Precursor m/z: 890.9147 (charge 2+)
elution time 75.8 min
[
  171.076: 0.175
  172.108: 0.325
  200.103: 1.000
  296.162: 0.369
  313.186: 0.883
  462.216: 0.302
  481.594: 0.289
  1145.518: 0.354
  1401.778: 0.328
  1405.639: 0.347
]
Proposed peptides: {"QAITSAGAGC[+57.0215]M[+15.9949]AALDAEK": "weak"}
Measured neutral mass: 1779.815 Da
Interpreted peaks:
  172.108 a2
  200.103 b2
  296.162 b3-NH3
  313.186 b3
  462.216 y4
  1145.518 y12-CH4SO

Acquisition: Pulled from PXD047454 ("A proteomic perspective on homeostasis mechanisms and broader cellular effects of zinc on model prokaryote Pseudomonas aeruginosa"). Organism(s): Pseudomonas aeruginosa PAO1. Conditions of this sample: material: cells; medium: M9 minimal medium; time: 16 h (mid-log phase). The protein sample was treated with trypsin for digestion. MS used: Q Exactive.